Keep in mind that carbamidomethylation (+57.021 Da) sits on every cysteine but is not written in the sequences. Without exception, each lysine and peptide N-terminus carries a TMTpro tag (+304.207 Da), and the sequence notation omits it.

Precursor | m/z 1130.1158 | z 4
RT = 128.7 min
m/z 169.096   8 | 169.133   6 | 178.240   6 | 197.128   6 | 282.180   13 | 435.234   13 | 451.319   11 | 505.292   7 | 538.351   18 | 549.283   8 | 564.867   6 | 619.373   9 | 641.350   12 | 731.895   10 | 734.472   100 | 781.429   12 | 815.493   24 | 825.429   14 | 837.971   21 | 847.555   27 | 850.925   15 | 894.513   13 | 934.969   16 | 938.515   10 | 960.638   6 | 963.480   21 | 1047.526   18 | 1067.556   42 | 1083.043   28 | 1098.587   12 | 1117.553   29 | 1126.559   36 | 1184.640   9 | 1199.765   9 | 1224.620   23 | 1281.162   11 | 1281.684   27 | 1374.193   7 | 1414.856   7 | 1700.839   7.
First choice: EDLYLEPQVGHDPAGPAASPVLADGLSVSQAPAILPVSK, firm, 99%
Mods: only the fixed ones
Formula: C191[13C]14H328N46[15N]4O63
Intensity explained: 74%
Bond coverage: 21 of 38
Protein's organism: Homo sapiens
Neutral mass: 4516.434 Da
Order not shown by the fragments: E1-D2, L3-Y4, P7-D12, P13-A14, P16-A17, P20-V21, A23-D24, G25-V28, S29-Q30, P32-A33, P36-V37
Explained peaks: 451.32 (y1) | 538.35 (y2) | 734.47 (y4) | 847.56 (y5) | 960.64 (y6) | 564.87 (y8^2) | 1199.77 (y9) | 1414.86 (y11) | 549.28 (b2) | 825.43 (b4) | 938.52 (b5) | 1067.56 (b6) | 1700.84 (b12) | 850.93 (b12^2) | 934.97 (b14^2) | 963.48 (b15^2) | 1047.53 (b17^2) | 1083.04 (b18^2) | 1126.56 (b19^2) | 1224.62 (b21^2) | 1281.16 (b22^2) | 1374.19 (b24^2) | 1117.55 (b19-18^2) | 169.10 (PA internal) | 169.13 (PV-28 internal) | 197.13 (PV internal) | 282.18 (PAI internal)
Another precursor seems to contribute: NSLPVPVLETYNTCDTPPPLNNLTPYR (3+), giving 435.23 (y3) | 619.37 (b3) | 815.49 (b5) | 1184.64 (y10) | 1281.68 (y11)

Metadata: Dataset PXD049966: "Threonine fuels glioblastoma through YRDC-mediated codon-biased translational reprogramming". The analysed material came from Homo sapiens. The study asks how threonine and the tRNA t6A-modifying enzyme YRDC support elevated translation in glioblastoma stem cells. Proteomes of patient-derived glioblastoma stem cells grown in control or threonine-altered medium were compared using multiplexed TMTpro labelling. The sample: strain: GSC456; material: glioblastoma stem cells; health: glioblastoma; fraction: 04. Protein cleavage by trypsin. The instrument in this experiment was Orbitrap Fusion Lumos; ions were fragmented by HCD.